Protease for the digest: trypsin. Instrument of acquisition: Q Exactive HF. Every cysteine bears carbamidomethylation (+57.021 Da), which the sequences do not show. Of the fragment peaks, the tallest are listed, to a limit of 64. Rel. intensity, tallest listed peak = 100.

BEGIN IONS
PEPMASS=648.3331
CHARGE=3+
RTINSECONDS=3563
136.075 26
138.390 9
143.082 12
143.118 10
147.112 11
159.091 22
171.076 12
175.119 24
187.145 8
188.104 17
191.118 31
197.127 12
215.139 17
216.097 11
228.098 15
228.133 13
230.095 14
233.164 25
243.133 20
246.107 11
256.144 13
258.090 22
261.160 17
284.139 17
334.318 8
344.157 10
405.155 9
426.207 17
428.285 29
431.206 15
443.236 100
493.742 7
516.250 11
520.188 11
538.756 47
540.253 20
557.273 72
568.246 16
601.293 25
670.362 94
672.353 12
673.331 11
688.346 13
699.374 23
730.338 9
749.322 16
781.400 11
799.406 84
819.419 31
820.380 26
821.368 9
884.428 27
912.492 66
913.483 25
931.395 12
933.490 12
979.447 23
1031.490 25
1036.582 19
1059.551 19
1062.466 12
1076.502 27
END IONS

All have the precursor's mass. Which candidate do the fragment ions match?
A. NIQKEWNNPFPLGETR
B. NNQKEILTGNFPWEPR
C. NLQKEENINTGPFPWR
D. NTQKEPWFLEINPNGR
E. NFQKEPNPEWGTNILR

Answer: D (NTQKEPWFLEINPNGR).

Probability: 0.99
Peaks accounted for: 175.119: y1, 443.236: y4, 557.273: y5, 670.362: y6, 799.406: y7, 912.492: y8, 1059.551: y9, 216.097: b2, 344.157: b3, 601.293: b5, 884.428: b7, 1031.490: b8, 516.250: b8^2, 426.207: y4-NH3, 540.253: y5-NH3, 781.400: y7-H2O, 188.104: a2, 215.139: int. LE-CO, 228.133: int. IN, 233.164: int. FL-CO, 243.133: int. LE, 256.144: int. PW-CO, 261.160: int. FL, 284.139: int. PW, 431.206: int. PWF, 673.331: int. PWFLE, 159.091: W immonium